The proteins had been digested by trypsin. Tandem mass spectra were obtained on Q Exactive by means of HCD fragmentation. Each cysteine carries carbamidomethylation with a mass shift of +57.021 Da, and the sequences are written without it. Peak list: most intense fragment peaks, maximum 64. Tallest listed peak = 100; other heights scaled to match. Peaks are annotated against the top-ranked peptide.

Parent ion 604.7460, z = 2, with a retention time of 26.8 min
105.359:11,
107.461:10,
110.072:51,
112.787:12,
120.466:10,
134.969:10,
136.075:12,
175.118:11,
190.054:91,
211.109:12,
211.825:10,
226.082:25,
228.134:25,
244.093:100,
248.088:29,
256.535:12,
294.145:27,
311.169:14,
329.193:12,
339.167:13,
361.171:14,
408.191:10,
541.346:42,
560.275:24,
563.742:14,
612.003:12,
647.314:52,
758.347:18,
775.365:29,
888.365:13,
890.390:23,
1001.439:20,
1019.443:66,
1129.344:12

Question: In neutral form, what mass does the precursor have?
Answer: Neutral mass: 1207.477 Da; formula: (m/z − 1.00728) × 2.

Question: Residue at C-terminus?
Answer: Arginine, symbol R.

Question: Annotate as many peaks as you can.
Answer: 175.118 is y1 +R, 329.193 is y3 +GP, 560.275 is y6 +GSS, 647.314 is y7 +S, 775.365 is y8 +Q, 890.390 is y9 +D, 1019.443 is y10 +E, 190.054 is b1 +(ac)-M(ox), 758.347 is y8-NH3, 1001.439 is y10-H2O, 244.093 is internal-DQ

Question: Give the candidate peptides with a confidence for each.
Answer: (ac)-M(ox)EDQSGSSGPR (confidence 0.99)

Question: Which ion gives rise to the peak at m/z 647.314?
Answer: The m/z 647.314 peak is y7, meaning the last 7 residues (SGSSGPR), charge 1+.

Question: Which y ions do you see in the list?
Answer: y1, y3, y6, y7, y8, y9 and y10.

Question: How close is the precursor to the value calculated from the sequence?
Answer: The mass error is -0.1 ppm, as the calculated m/z is 604.7460.